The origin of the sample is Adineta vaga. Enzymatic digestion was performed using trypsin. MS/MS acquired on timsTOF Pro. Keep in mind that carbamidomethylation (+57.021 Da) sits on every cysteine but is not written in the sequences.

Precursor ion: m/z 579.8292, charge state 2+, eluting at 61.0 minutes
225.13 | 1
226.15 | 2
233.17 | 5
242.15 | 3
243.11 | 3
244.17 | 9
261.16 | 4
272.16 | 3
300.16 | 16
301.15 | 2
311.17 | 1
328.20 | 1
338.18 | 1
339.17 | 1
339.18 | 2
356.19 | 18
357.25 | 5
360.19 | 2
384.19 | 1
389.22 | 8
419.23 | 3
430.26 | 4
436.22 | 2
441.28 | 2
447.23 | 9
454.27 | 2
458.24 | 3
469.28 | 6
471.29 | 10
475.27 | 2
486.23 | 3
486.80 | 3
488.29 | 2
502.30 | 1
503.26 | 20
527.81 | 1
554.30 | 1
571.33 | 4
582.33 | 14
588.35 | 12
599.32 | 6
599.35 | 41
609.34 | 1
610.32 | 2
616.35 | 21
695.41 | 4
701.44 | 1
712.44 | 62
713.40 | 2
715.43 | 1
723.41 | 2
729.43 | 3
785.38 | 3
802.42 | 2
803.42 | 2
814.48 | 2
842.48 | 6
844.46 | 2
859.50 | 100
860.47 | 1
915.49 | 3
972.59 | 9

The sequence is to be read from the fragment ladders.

Precursor at m/z 579.8292 and 2+, hence neutral mass 1157.644 Da.

In the y series, reading runs from the C-terminus and begins at water plus a proton (19.018):
y2 244.17: +225.15 = maybe K + P; order not shown
y3 357.25: +113.08 = L/I
y4 471.29: +114.04 = N
y5 599.35: +128.06 = Q
y6 712.44: +113.09 = L/I
y7 859.50: +147.06 = F
y8 972.59: +113.09 = L/I
Beyond the last y ion, up to the whole peptide (MH+): 186.06 = maybe W, or A + D, or E + G; order not shown

Take a proton (1.007) as the start and read the b series from the N-terminus:
b? 300.16: +299.15 = maybe L/I + W; order not shown
b? 447.23: +147.07 = F
b? 802.42: +355.19 = a gap (residues unknown)
b? 915.49: +113.07 = L/I
Going from the last b ion to the whole peptide (MH+ minus water): 225.15 = maybe K + P; order not shown

Result: {186.06}LFLQNL{225.15}, incomplete where a mass is shown. L = Leu or Ile.

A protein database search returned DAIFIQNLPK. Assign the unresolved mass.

186.06 Da is DA, whose residues add up to 186.064.
225.15 Da is PK, whose residues add up to 225.148.
Total: 1157.644 Da calculated, 1157.644 Da from the precursor.

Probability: 99%
What each peak is:
- y2-18, 226.15
- int. IF-28, 233.17
- int. IQ, 242.15
- int. QN, 243.11
- y2, 244.17
- int. IF, 261.16
- a3, 272.16
- b3, 300.16
- int. IQN, 356.19
- y3, 357.25
- int. FIQ, 389.22
- a4, 419.23
- y7^2, 430.26
- b4, 447.23
- y4-17, 454.27
- int. IQNL, 469.28
- y4, 471.29
- y8^2, 486.80
- int. IFIQ, 502.30
- int. FIQN, 503.26
- p-17^2, 571.33
- y5-17, 582.33
- y5, 599.35
- y6-17, 695.41
- y6, 712.44
- b7-17, 785.38
- b7, 802.42
- y7-17, 842.48
- y7, 859.50
- b8, 915.49
- y8, 972.59